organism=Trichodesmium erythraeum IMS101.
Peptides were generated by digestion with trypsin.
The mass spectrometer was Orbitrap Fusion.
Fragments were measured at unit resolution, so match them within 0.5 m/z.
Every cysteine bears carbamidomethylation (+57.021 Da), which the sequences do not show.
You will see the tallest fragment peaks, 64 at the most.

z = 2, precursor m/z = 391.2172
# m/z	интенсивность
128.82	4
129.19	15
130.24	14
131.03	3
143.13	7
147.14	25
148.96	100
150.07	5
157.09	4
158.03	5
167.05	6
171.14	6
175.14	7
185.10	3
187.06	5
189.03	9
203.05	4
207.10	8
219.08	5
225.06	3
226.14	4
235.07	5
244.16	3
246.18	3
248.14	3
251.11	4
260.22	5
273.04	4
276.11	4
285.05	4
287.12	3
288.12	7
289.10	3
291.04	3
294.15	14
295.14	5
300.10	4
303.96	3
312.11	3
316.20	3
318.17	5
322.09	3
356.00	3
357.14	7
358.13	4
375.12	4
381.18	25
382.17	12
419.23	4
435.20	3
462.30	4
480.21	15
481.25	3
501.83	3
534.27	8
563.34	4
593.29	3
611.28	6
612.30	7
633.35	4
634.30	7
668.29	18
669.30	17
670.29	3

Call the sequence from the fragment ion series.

With m/z 391.2172 and charge 2+, the precursor has a neutral mass of 780.420 Da.

y ions read from the C-terminal end; the starting point is water plus a proton (19.018):
y1 147.14: +128.12 = K/Q
y2 294.15: +147.01 = F
y3 381.18: +87.03 = S
y4 480.21: +99.03 = V
y5 611.28: +131.07 = M
y6 668.29: +57.01 = G
Last y ion to MH+: 113.14 = L/I

Sequence matched: LGMVSFK (theoretical mass 780.420 Da). The masses do not tell L from I or K from Q, so that choice is not read from the ladders.

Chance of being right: 99%
Assigned peaks:
  143.13 a2
  147.14 y1
  171.14 b2
  276.11 y2-H2O
  294.15 y2
  381.18 y3
  480.21 y4
  481.25 y4 13C
  593.29 y5-H2O
  611.28 y5
  668.29 y6